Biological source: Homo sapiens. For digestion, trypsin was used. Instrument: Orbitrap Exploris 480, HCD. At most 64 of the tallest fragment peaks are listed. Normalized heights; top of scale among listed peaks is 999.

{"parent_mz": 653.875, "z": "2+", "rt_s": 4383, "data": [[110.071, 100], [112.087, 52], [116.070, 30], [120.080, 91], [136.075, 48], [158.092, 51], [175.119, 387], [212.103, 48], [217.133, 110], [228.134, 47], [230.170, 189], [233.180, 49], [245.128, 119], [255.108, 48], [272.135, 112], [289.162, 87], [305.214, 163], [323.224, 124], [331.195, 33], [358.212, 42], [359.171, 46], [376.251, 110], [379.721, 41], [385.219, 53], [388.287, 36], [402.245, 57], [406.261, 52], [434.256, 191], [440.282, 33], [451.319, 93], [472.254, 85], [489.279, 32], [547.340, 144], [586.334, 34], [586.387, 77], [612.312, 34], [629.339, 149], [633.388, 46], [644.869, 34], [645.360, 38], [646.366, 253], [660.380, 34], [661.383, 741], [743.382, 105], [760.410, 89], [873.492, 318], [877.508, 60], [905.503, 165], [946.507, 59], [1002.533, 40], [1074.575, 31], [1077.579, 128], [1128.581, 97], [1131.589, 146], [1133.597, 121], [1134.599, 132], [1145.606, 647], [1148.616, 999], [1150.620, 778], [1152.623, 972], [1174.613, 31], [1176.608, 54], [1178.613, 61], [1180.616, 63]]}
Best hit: (+304.21)-ELNPFINR (99%)
PTMs: a TMTpro tag on the N-terminus
Explained intensity: 38%
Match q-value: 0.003
Source protein: Matrix Gla protein (MGP, P08493)
Location: 30-37
Protein's organism: Homo sapiens
Specificity: one end was not made by the enzyme
Residues the ladder does not order: P4-F5
Assignments:
  661.383 b3
  175.119 y1
  873.492 y7
  646.366 y5
  434.256 b1
  905.503 b5
  305.214 intact tag
  629.339 y5-NH3
  547.340 b2
  272.135 y2-NH3
  743.382 y6-NH3
  120.080 F immonium
  760.410 y6
  289.162 y2
  472.254 int(LNPF)
  877.508 a5
  402.245 y3
  385.219 y3-NH3
  406.261 a1
  112.087 R-NH3 immonium
  158.092 y1-NH3
  359.171 int(NPF)
  633.388 a3
  358.212 int(PFI)
  645.360 prec-NH3²⁺
  644.869 prec-H2O²⁺